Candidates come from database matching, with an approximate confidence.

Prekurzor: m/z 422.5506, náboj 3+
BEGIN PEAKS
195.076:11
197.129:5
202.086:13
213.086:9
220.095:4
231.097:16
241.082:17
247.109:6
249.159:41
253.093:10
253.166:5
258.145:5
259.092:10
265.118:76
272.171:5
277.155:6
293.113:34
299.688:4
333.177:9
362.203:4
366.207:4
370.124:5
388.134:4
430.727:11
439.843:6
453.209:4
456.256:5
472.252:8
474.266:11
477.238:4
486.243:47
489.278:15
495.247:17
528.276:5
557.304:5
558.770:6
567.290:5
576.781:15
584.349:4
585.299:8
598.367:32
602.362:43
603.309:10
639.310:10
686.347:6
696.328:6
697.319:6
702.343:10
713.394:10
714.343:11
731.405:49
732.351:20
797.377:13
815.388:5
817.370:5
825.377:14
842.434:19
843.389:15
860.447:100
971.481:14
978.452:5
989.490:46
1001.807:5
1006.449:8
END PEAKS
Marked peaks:
* 333.177 = y3 +GEK
* 489.278 = y4 +R
* 602.362 = y5 +L
* 731.405 = y6 +E
* 366.207 = y6(2+)
* 860.447 = y7 +E
* 430.727 = y7(2+)
* 989.490 = y8 +E
* 495.247 = y8(2+)
* 576.781 = y9(2+) +Y
* 277.155 = b2 +IY
* 258.145 = y2-H2O
* 472.252 = y4-NH3
* 584.349 = y5-H2O
* 713.394 = y6-H2O
* 842.434 = y7-H2O
* 971.481 = y8-H2O
* 486.243 = y8-H2O(2+)
* 249.159 = a2
* 231.097 = int EE-CO
* 241.082 = int EE-H2O
* 259.092 = int EE
* 265.118 = int YE-CO
* 293.113 = int YE
* 370.124 = int EEE-H2O
* 388.134 = int EEE
* 456.256 = int ELRG
* 528.276 = int EELR
Top hit: IYEEELRGEK, probability 99%
Modifications: none | Error: +0.0 ppm | Share of listed intensity explained: 67% | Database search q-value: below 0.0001 | Species: Chlorobaculum tepidum | Stretches of unproven order: G8-K10

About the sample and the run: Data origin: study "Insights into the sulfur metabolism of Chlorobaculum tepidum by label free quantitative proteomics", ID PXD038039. Taxon: Chlorobaculum tepidum TLS. Recorded for this sample: material: whole cell lysate; time: 40 hours post incubation. Proteolysis was carried out with trypsin. Spectra were acquired by HCD fragmentation.